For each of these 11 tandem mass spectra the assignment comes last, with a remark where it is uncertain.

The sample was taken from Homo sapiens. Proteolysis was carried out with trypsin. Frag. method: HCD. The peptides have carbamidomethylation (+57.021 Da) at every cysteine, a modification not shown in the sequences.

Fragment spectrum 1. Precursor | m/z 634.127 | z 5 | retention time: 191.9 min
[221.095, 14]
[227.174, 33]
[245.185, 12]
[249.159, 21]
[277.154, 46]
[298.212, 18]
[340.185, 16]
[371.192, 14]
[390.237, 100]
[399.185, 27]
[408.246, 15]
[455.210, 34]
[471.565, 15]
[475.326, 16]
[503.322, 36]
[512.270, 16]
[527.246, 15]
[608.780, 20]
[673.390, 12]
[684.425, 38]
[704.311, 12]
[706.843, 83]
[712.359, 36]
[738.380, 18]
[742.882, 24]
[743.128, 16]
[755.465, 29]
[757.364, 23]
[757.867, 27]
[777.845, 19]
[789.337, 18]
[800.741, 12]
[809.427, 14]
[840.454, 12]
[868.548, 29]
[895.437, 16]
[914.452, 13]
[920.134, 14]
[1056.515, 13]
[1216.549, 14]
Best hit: AQPLEDLAGLKELFQTPVCTDKPTTHEK - high, 90%
PTMs: only the fixed ones
Intensity explained: 33%
Neutral mass: 3165.599 Da
Stretches of unproven order: A1-L7, A8-G9, L10-Q15, P17-V18, T20-D21, P23-K28
Assigned peaks: 706.843 y12++; 712.359 y6; 455.210 int(PLED); 757.867 y13++ M+1; 757.364 y13++; 608.780 y10++; 895.437 b9; 340.185 int(PLE); 471.565 y12+++; 1216.549 y10; 1056.515 y9; 800.741 y21+++; 840.454 y7

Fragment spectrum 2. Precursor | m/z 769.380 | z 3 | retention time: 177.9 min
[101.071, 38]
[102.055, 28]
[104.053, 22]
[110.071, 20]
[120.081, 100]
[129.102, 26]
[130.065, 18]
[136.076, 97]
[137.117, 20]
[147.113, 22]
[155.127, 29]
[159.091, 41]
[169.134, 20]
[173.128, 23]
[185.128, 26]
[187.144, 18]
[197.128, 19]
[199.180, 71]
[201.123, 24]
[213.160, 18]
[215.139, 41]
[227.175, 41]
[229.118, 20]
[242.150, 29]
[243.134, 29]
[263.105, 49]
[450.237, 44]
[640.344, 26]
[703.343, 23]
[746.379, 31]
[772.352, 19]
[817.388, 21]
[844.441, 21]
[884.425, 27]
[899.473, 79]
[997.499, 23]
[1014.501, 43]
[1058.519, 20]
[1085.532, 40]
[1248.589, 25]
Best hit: NN[+0.9840]QFQALLQYADPVNAHYAK - low, 40% or N[+0.9840]NQFQALLQYADPVNAHYAK - very low, 25% or NNQFQ[+0.9840]ALLQYADPVNAHYAK - very low, 10% or NNQ[+0.9840]FQALLQYADPVNAHYAK - very low, 5%
The fragments leave the site open.
Neutral mass: 2305.118 Da
Assigned peaks under the best match: 120.081 immonium F; 136.076 immonium Y; 899.473 y8; 199.180 int(LL-CO); 450.237 y8++; 1014.501 y9; 227.175 int(LL); 1085.532 y10; 101.071 immonium Q; 242.150 int(LQ); 185.128 int(AL); 129.102 y1-H2O; 1248.589 y11; 201.123 y2-NH3; 703.343 y6; 147.113 y1; 817.388 b7; 1058.519 b9; 169.134 int(PV-CO); 110.071 immonium H; 197.128 int(PV)

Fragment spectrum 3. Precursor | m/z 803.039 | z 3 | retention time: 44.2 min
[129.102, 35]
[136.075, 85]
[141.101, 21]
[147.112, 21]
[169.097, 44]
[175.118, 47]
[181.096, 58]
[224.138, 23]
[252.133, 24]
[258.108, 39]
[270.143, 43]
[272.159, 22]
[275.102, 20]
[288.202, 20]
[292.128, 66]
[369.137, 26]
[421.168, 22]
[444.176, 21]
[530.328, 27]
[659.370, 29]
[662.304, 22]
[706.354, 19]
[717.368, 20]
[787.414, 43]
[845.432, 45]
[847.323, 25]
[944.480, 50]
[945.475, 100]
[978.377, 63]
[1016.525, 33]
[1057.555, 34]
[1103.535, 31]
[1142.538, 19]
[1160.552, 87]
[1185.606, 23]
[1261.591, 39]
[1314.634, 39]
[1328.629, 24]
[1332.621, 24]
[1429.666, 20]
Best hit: N[+0.9840]NDKTDTGMPATGSAGTQEELLR - low, 55% or NN[+0.9840]DKTDTGMPATGSAGTQEELLR - very low, 35%
The fragments leave the site open.
Neutral mass: 2406.095 Da
Assigned peaks under the best match: 978.377 b9; 175.118 y1; 1016.525 y9; 659.370 y5; 530.328 y4; 288.202 y2; 706.354 y14-H2O++

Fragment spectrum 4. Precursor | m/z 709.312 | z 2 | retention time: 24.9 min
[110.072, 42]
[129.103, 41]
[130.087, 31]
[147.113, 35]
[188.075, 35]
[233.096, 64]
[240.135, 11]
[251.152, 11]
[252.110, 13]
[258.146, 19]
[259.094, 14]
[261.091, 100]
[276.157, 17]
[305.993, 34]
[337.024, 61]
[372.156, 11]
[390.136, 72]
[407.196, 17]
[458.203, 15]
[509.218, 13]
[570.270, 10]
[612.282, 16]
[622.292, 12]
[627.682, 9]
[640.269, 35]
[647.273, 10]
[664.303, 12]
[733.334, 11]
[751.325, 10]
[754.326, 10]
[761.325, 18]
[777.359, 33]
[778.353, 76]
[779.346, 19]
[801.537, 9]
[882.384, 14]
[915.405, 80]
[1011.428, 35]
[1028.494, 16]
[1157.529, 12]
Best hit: MEELHNQEMQ[+0.9840]K - very high, 99%
PTMs: deamidation on Q10
Intensity explained: 77%
Neutral mass: 1416.609 Da
Stretches of unproven order: M1-E2
Assigned peaks: 261.091 b2; 915.405 y7; 778.353 y6; 390.136 b3; 233.096 a2; 110.072 immonium H; 129.103 y1-H2O; 147.113 y1; 1011.428 b8; 640.269 b5; 130.087 y1-NH3; 258.146 y2-H2O; 761.325 y6-NH3; 276.157 y2; 407.196 y3; 612.282 a5; 1028.494 y8; 458.203 y7++; 882.384 b7; 259.094 int(EE); 252.110 int(HN); 1157.529 y9; 664.303 y5; 372.156 int(NQE); 251.152 int(LH); 570.270 y9-H2O++; 647.273 y5-NH3; 754.326 b6

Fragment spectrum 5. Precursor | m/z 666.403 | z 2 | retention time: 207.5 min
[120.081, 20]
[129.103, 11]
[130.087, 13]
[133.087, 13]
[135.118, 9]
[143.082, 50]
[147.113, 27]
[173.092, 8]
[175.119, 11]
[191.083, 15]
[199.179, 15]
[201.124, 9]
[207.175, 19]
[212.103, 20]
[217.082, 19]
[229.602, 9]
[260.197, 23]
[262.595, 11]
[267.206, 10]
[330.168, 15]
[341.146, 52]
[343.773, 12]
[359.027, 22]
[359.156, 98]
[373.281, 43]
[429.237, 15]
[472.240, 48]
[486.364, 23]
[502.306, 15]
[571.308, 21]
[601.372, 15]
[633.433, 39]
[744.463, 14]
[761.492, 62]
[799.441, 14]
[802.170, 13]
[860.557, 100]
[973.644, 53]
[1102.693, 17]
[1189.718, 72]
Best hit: [+43.0058]-VSELVQFLLIK - very high, 99%
PTMs: carbamylation on the N-terminus
Intensity explained: 81%
Neutral mass: 1330.791 Da
Stretches of unproven order: none
Assigned peaks: 860.557 y7; 359.156 b3; 1189.718 y10; 761.492 y6; 973.644 y8; 341.146 b3-H2O; 143.082 b1; 472.240 b4; 373.281 y3; 633.433 y5; 147.113 y1; 260.197 y2; 486.364 y4; 571.308 b5; 120.081 immonium F; 212.103 b2-H2O; 217.082 int(SE); 1102.693 y9; 502.306 int(QFLL); 429.237 int(SELV); 330.168 int(SEL); 744.463 y6-NH3; 130.087 y1-NH3; 129.103 y1-H2O

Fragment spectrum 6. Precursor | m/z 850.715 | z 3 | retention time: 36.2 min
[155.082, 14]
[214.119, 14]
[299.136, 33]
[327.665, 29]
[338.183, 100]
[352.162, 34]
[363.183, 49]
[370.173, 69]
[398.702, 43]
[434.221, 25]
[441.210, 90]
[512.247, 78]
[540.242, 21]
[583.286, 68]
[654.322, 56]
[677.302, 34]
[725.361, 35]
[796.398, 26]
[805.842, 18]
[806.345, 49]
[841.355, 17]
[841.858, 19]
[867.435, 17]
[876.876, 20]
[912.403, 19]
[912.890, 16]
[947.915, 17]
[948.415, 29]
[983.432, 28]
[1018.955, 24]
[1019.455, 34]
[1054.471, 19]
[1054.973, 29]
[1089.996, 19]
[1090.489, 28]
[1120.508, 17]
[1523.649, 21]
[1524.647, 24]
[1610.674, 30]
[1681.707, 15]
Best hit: [+42.0106]-GGGSAAAAAAAAASGGSSDNSIEHSDYR - high, 90%
PTMs: acetylation on the N-terminus
Intensity explained: 49%
Neutral mass: 2549.123 Da
Stretches of unproven order: G1-A5, G15-D19, N20-I22, S25-D26, Y27-R28
Assigned peaks: 338.183 y2; 806.345 y6; 677.302 y5; 1019.455 y21++ M+1; 1610.674 y15; 948.415 y19++ M+1; 1054.973 y22++ M+1; 1090.489 y23++ M+1; 983.432 y20++; 1018.955 y21++; 1524.647 y14 M+1; 540.242 y4; 1523.649 y14; 876.876 y17++; 912.403 y18++; 1089.996 y23++; 841.858 y16++ M+1; 1054.471 y22++; 805.842 y15++; 1120.508 y9; 947.915 y19++; 841.355 y16++; 1681.707 y16; 214.119 int(AAA)

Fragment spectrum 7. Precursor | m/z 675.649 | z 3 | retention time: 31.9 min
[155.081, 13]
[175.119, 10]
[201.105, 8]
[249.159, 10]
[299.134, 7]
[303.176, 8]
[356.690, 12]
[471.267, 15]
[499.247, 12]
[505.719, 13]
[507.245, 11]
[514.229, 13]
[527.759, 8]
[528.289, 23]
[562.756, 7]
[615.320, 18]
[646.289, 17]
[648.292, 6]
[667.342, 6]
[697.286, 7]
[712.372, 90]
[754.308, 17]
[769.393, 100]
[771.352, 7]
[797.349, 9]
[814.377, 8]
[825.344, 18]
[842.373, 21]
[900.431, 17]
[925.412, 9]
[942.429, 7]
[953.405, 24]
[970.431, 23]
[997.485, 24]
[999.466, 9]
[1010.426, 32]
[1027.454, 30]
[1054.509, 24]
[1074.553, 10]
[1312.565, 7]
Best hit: QGDRGEAGAQGPMGPSGPAGAR at M+1 - high, 90%
PTMs: none
Intensity explained: 84%
Neutral mass: 2023.925 Da (M+1 peak)
Stretches of unproven order: Q1-A9, P18-A19, G20-A21
Assigned peaks: 769.393 y9; 712.372 y8; 1010.426 b11-NH3; 1027.454 b11; 953.405 b10-NH3; 1054.509 y12; 997.485 y11; 528.289 y6; 970.431 b10; 842.373 b9; 615.320 y7; 825.344 b9-NH3; 754.308 b8-NH3; 900.431 y10; 471.267 y5; 155.081 int(GP); 505.719 b11-NH3++; 356.690 y8++; 499.247 y11++; 175.119 y1; 925.412 b21++; 303.176 y3; 527.759 y12++; 814.377 a9; 562.756 b12++; 1312.565 b14; 697.286 b7-NH3; 299.134 int(GPSG)

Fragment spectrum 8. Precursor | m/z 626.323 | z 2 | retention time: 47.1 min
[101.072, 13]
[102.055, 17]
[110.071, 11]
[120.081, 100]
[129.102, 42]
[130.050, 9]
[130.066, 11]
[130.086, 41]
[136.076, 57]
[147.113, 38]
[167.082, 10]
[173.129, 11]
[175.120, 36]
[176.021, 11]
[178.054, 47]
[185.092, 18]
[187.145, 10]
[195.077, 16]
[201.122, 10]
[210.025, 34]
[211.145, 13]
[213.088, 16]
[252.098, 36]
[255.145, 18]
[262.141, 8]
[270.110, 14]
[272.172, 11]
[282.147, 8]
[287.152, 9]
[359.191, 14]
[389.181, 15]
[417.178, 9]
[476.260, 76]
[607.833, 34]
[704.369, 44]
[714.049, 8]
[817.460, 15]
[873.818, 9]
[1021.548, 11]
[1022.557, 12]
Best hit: [+42.0106]-STGFILDGFPR - very high, 99%
PTMs: acetylation on the N-terminus
Intensity explained: 42%
Neutral mass: 1250.631 Da
Stretches of unproven order: G3-F4, L6-D7, G8-F9
Assigned peaks: 120.081 immonium F; 476.260 y4; 704.369 y6; 175.120 y1; 255.145 y2-NH3; 102.055 a1; 213.088 b2-H2O; 817.460 y7; 270.110 b3-H2O; 1022.557 y9 M+1; 272.172 y2; 1021.548 y9; 130.050 b1; 417.178 b4-H2O

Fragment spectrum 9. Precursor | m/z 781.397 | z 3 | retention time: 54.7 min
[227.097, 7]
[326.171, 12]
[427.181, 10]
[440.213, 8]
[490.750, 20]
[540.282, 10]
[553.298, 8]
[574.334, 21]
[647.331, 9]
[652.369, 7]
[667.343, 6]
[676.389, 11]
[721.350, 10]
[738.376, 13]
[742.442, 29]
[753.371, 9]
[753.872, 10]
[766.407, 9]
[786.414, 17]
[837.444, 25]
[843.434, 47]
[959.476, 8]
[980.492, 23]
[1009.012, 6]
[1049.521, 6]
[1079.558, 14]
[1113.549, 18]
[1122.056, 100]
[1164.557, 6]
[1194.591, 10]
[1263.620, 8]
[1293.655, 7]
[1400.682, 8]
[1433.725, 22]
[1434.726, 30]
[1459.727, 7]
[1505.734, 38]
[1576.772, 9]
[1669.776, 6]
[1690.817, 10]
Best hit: [+42.0106]-GPKVDINAPDVDVQGPDWHLK - high, 90%
PTMs: acetylation on the N-terminus
Intensity explained: 37%
Neutral mass: 2341.169 Da
Stretches of unproven order: G1-I6, P9-D10, Q14-K21
Assigned peaks: 1505.734 y13; 837.444 b8; 980.492 y8; 490.750 y8++; 1079.558 y9; 540.282 y9++; 753.872 y13++ M+1; 427.181 int(PDVD); 1690.817 y15; 1194.591 y10; 753.371 y13++; 766.407 b7; 647.331 y11++; 1576.772 y14; 1263.620 b12; 1293.655 y11; 652.369 b6; 1049.521 b10

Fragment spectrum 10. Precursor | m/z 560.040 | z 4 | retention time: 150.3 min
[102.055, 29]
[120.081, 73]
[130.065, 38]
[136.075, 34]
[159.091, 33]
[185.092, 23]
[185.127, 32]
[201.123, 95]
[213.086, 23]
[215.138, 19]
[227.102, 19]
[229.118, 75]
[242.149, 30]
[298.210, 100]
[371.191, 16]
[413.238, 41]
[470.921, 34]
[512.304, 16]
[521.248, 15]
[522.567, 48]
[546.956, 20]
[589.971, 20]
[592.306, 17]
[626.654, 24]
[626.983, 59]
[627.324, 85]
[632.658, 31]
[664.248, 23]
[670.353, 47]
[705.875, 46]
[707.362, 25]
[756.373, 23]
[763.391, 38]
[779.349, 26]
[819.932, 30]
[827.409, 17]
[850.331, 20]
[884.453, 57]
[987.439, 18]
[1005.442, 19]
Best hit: VELQELN[+0.9840]DRFANYIEKVR - high, 90%
PTMs: deamidation on N7
Intensity explained: 48%
Neutral mass: 2236.131 Da
Stretches of unproven order: V1-E2, D8-R18
Assigned peaks: 201.123 a2; 229.118 b2; 120.081 immonium F; 884.453 y14++; 670.353 y16+++; 705.875 y11++; 763.391 y12++; 136.075 immonium Y; 470.921 y11+++; 632.658 y15+++; 242.149 int(LQ); 819.932 y13++; 102.055 immonium E; 589.971 y14+++; 546.956 y13+++; 827.409 b7; 371.191 int(ELQ)

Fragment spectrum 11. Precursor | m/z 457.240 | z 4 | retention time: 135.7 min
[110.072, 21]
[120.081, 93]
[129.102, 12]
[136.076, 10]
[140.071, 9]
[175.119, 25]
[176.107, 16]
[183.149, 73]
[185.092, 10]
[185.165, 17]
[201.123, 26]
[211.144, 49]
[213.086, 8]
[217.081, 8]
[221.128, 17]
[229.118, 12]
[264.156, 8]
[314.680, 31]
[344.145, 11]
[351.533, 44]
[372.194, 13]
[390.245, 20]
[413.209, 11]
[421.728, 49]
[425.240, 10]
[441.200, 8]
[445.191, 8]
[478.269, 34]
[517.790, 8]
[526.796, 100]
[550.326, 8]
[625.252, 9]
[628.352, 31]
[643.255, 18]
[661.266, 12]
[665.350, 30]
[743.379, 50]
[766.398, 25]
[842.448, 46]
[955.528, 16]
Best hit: ETN[+0.9840]LDSLPLVDTHSKR - very high, 98%
PTMs: deamidation on N3
Intensity explained: 75%
Neutral mass: 1824.931 Da
Stretches of unproven order: E1-S6, S14-K15
Assigned peaks: 526.796 y9++; 183.149 int(LP-CO); 743.379 y6; 421.728 y7++; 211.144 int(LP); 842.448 y7; 351.533 y9+++; 478.269 y8++; 628.352 y5; 314.680 y5++; 201.123 int(SL); 175.119 y1; 110.072 immonium H; 390.245 y3; 643.255 b6-H2O; 955.528 y8; 372.194 y6++; 661.266 b6; 229.118 int(N[+0.9840]L); 344.145 int(N[+0.9840]LD); 413.209 y7-NH3++; 425.240 int(PLVD); 517.790 y9-H2O++; 217.081 int(TN[+0.9840]); 264.156 y4++; 213.086 b2-H2O; 445.191 int(TN[+0.9840]LD); 441.200 b4-H2O